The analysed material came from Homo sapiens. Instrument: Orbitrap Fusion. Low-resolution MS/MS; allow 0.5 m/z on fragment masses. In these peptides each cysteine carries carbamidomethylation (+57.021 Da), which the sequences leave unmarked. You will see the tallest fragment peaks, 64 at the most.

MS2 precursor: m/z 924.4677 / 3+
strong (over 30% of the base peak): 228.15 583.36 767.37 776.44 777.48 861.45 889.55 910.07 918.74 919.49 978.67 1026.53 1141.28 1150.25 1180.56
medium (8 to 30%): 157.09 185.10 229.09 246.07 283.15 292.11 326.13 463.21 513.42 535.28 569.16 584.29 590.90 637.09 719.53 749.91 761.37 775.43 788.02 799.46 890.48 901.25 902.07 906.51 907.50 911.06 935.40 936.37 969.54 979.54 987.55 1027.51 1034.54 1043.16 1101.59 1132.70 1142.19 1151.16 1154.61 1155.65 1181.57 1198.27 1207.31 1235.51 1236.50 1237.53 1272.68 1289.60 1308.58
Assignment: GVAM[+15.9949]NPVEHPFGGGNHQHIGK[+8.0142]PSTIR[+10.0083], 75%; or GVAMNPVEHPFGGGNH[+15.9949]QHIGK[+8.0142]PSTIR[+10.0083], 15%
The peaks do not settle the modification site.
Source protein: Large ribosomal subunit protein uL2 (RPL8, P62917)
Protein positions: 201-226
Precursor neutral mass: 2770.381 Da
Fragment annotation, assuming the first: 776.44 -> y7 | 583.36 -> y5 | 1026.53 -> y9 | 228.15 -> b3 | 918.74 -> prec-H2O(3+) | 889.55 -> y8 | 777.48 -> y7 isotope | 1027.51 -> y9 isotope | 1154.61 -> y10 | 157.09 -> b2 | 1235.51 -> b12-NH3 | 890.48 -> y8 isotope | 185.10 -> y1 | 1236.50 -> b12-NH3 isotope | 1155.65 -> y10 isotope | 584.29 -> y5 isotope | 1272.68 -> y23(2+) | 719.53 -> y6 | 1308.58 -> y24(2+)